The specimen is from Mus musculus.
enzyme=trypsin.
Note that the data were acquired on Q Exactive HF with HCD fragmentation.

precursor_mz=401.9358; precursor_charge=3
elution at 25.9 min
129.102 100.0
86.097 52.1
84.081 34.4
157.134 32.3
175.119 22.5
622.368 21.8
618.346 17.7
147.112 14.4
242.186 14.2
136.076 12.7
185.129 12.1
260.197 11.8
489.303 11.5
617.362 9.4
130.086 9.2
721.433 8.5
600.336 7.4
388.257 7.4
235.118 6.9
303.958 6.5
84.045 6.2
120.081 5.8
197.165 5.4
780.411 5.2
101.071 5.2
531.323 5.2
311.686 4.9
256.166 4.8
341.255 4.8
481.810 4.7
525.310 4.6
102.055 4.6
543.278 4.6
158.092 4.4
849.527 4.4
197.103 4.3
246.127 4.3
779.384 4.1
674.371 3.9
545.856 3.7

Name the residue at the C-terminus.
Lysine, K.

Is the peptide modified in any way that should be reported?
The answer is no.

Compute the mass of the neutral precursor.
1202.786 Da, from (m/z − 1.00728) × 3.

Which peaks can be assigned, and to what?
147.112 -> y1 +K | 388.257 -> y3 +LQ | 525.310 -> y4 +H | 622.368 -> y5 +P | 311.686 -> y5^2 | 721.433 -> y6 +V | 849.527 -> y7 +K | 481.810 -> y8^2 +L | 545.856 -> y9^2 +K | 242.186 -> b2 +LK | 129.102 -> y1-18 | 130.086 -> y1-17 | 341.255 -> int LKV | 84.045 -> immonium Q-17 | 84.081 -> immonium K-17 | 86.097 -> immonium L/I | 101.071 -> immonium Q

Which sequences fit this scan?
{"LKLKVPHLQK": "98%"}